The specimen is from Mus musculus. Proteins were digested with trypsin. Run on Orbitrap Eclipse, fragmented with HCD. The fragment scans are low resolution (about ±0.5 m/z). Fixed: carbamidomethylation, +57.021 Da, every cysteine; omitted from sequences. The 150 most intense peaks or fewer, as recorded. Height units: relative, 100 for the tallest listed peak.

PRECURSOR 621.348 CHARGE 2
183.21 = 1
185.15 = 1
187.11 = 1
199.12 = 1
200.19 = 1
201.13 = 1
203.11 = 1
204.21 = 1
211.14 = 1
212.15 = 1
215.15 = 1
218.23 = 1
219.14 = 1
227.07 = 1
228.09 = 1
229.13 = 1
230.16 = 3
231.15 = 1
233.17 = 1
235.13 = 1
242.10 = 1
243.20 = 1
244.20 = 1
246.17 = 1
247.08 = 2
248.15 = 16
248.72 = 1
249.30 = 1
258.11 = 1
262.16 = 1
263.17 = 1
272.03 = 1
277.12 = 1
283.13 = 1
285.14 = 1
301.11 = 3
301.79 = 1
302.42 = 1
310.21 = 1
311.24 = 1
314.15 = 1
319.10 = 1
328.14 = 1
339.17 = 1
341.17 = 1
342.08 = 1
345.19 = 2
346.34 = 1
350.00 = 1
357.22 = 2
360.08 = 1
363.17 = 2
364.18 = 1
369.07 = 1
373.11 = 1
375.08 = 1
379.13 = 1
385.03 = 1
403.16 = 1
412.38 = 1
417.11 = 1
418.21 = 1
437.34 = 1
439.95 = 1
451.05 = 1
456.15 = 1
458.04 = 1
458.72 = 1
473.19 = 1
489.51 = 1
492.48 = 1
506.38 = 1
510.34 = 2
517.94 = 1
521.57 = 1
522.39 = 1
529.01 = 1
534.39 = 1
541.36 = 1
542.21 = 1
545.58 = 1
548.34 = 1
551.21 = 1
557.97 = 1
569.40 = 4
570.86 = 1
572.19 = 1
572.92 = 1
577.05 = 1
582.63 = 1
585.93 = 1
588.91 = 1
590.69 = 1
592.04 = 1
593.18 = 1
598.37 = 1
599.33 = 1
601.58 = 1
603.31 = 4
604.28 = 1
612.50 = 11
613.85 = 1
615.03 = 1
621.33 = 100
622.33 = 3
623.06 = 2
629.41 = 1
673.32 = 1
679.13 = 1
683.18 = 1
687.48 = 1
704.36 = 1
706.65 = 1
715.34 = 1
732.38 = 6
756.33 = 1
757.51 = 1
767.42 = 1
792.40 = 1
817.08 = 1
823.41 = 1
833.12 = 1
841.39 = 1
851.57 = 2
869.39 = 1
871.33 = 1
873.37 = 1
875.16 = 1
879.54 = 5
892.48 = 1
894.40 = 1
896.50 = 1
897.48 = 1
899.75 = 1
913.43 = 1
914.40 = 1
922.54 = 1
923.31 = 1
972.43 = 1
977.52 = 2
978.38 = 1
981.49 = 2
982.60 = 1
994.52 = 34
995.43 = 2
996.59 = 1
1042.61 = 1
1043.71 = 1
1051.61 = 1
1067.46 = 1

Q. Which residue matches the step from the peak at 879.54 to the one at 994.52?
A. Between the peaks lies a gap of 114.98, matching aspartate (D), for which the residue mass is 115.03.

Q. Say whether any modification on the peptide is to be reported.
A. No, nothing to report.

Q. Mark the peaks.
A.
y2+ 248.15
y3+ 363.17
y4+ 510.34
y5+ 673.32
b5+ 569.40
b6+ 732.38
b7+ 879.54
b8+ 994.52
y2-H2O+ 230.16
y3-H2O+ 345.19
b8-NH3+ 977.52
precursor-H2O++ 612.50
y3+ M+1 364.18
b8-NH3+ M+1 978.38
b8+ M+1 995.43

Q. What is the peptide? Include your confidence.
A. RLVSLYFDTK
Chance of being right: 99%
Could also be: nothing close

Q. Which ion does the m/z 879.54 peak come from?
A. Identity of m/z 879.54: b7+ - the first 7 residues (RLVSLYF), charge 1+.

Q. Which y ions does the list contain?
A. y2, y3, y4 and y5.

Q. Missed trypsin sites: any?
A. 1 left uncut: after R1.

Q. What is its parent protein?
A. 26S proteasome non-ATPase regulatory subunit 11 (Psmd11, Q8BG32), residues 132 to 141.